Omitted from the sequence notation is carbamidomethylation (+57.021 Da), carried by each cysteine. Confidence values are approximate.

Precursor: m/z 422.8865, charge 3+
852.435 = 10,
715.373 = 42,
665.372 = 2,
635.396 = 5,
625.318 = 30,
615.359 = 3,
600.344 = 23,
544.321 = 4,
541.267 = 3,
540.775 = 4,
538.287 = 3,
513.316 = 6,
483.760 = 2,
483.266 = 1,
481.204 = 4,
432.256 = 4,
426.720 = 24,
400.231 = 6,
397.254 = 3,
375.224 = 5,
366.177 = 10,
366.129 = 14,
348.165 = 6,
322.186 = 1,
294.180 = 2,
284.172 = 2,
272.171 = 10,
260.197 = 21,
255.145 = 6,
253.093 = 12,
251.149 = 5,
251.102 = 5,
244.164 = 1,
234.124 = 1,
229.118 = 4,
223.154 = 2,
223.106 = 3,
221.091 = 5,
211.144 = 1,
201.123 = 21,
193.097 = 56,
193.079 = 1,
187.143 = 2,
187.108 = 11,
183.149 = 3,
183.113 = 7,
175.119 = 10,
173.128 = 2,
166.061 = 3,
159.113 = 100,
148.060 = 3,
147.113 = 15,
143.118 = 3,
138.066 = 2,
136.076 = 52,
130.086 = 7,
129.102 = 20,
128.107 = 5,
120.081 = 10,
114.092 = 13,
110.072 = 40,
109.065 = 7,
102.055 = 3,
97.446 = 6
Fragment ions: 175.119: y1 +R; 272.171: y2 +P; 400.231: y3 +Q; 513.316: y4 +I; 600.344: y5 +S; 715.373: y6 +D; 852.435: y7 +H; 426.720: y7++; 483.266: y8++ +I; 540.775: y9++ +D; 187.108: b2 +SV; 255.145: y2-NH3; 159.113: a2; 173.128: int(SI-CO); 183.113: int(SI-H2O); 201.123: int(SI); 223.154: int(IH-CO); 229.118: int(DI); 251.149: int(IH); 253.093: int(HD); 366.177: int(DIH); 481.204: int(DIHD); 110.072: imm. H
Proposed peptide: SVDIHDSIQPR
Match probability: 99%
Theoretical neutral mass: 1265.6364 Da
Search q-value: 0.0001
Taxon: Mus musculus
Measured neutral mass: 1265.638 Da
Residues the ladder does not order: S1-V2

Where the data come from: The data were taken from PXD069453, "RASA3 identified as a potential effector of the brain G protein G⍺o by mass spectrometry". The specimen is from Mus musculus. Sample details: material: whole brain lysate immunoprecipitate; treatment: anti-Gαo IP, GDP; dose: 100 µM nucleotide; extract: gel plug in-gel tryptic digest. Cleaved with trypsin. Data were collected with HCD fragmentation on Q Exactive Plus.